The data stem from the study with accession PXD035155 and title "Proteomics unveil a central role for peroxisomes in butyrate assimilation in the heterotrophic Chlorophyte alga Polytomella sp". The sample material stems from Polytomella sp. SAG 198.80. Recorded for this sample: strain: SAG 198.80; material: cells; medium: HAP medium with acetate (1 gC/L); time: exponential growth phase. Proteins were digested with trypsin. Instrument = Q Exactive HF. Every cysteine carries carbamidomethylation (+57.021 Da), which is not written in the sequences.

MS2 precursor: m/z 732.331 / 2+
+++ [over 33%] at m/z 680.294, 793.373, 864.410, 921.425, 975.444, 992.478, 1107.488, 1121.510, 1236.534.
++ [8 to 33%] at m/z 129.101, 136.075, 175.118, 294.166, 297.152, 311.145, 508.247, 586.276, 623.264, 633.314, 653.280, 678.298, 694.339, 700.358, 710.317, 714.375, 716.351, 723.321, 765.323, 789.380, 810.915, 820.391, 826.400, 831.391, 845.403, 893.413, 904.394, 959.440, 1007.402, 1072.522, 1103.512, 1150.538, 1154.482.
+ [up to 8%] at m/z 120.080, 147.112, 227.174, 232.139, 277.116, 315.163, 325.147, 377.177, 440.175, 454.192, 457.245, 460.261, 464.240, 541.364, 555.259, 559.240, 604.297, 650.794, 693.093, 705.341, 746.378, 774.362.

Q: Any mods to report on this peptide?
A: None.

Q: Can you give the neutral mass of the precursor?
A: Mass (neutral) 1462.647 Da, computed as (m/z − 1.00728) × 2.

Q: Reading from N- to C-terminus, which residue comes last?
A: Arginine, symbol R.

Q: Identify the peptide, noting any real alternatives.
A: EGGVEQAIGDFEGR - good

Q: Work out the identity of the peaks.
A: y8+ at 864.410, y10+ at 1121.510, y7+ at 793.373, y6+ at 680.294, y9+ at 992.478, y9-NH3+ at 975.444, y4+ at 508.247, precursor-H2O++ at 723.321, b7-H2O+ at 653.280, y1+ at 175.118, y5+ at 623.264, b5-H2O+ at 454.192, Imm-F at 120.080, int. FE at 277.116, b4-H2O+ at 325.147, y2+ at 232.139